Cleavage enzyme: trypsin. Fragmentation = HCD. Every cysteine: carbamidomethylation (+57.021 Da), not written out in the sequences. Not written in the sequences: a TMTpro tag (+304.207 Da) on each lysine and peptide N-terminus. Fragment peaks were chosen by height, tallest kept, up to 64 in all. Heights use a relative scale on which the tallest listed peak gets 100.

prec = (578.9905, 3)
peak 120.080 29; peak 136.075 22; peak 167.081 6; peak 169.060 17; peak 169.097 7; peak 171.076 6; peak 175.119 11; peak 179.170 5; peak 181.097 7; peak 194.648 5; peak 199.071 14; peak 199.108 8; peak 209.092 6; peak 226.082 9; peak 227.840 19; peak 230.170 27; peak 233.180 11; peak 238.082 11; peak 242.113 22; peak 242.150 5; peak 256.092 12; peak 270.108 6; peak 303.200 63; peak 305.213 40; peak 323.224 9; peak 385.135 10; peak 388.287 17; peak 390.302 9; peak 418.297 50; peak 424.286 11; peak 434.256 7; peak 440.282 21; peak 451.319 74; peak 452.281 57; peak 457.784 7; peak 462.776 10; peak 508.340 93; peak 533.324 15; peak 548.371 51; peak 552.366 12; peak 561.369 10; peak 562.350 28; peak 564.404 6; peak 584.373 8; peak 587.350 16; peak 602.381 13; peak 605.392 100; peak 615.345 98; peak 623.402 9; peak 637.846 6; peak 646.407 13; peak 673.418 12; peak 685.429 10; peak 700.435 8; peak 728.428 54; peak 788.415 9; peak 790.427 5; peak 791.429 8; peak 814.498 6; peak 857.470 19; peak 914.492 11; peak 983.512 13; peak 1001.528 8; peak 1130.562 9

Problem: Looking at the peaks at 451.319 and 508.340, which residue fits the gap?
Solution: The separation is 57.021, consistent with glycine (G) at residue mass 57.021.

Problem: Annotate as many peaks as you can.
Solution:
  605.392 y3
  615.345 b2
  508.340 y2
  451.319 y1
  303.200 y3^2+
  452.281 b1
  728.428 b3
  305.213 whole tag
  120.080 immonium F
  136.075 immonium Y
  857.470 b4
  587.350 a2
  983.512 b6-H2O
  914.492 b5
  424.286 a1
  1130.562 b7
  1001.528 b6
  700.435 a3

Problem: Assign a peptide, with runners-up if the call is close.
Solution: FYIEGSEPGK [very high]

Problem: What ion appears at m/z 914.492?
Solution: That's b5 at m/z 914.492, in other words the first 5 residues (FYIEG), charge 1+.

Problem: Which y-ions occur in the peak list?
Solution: y1, y2 and y3.

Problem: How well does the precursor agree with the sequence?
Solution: By calculation the m/z is 578.9901, which means an error of +0.7 ppm.